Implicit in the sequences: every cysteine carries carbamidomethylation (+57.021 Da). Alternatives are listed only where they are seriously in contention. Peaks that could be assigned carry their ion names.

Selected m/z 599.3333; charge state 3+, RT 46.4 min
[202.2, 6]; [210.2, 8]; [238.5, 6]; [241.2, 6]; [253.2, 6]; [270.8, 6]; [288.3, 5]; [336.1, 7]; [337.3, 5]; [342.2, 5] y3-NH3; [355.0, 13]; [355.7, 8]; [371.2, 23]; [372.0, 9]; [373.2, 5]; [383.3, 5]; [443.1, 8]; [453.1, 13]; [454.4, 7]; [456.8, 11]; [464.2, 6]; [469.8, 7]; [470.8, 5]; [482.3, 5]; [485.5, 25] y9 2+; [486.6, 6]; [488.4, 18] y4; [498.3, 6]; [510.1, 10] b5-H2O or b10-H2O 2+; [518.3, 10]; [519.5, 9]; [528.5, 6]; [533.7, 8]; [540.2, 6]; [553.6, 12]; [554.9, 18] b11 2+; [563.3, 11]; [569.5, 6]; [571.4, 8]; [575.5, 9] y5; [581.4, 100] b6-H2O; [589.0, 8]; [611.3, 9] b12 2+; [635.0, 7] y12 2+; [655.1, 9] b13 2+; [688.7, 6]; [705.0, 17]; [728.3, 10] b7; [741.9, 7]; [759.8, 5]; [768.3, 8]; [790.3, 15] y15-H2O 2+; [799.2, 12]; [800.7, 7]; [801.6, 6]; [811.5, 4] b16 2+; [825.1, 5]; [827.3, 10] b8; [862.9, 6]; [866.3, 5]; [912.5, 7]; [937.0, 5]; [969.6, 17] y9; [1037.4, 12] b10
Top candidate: VVEAEAEVPLALSEALR (very strong, 99%)
Mods: none | Elemental formula: C79H134N20O27 | Monoisotopic mass: 1794.9727 Da | Error: +3.0 ppm | Intensity explained: 43% | Cleavages seen: 8 of 16 | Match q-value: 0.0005 | Protein match: Flotillin-like protein FloA (floA, A0A136WB71) | Protein positions: 275-291 | Organism: Anaerotignum neopropionicum | Measured neutral mass: 1794.978 Da

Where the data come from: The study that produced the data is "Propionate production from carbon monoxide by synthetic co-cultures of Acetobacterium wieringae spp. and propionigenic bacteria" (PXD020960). Species in the dataset: Acetobacterium wieringae and Anaerotignum neopropionicum DSM 3847. Cell pellets lysed in SDS buffer with sonication; 60 µg protein run shortly on SDS-PAGE, lane cut into four slices, reduced, alkylated, in-gel trypsin digested, C18 cleanup; nanoLC C18 reversed phase, LTQ-Orbitrap XL positive mode, data-dependent CID MS/MS, label-free quantitation. Sample details: strain: Acetobacterium wieringae strain JM + Anaerotignum neopropionicum DSM 3847; material: cell pellet; treatment: carbon monoxide with 20 mM acetate; medium: basal medium with 1 mM formate, 0.1 g/L yeast extract, 20 mM acetate, CO/N2/CO2 (50:30:20) headspace; time: day 15; extract: SDS lysate, in-gel trypsin digest; fraction: gel slice 3. The digestion used trypsin. Precursors were fragmented using CID. Low-resolution MS/MS; allow 0.5 m/z on fragment masses.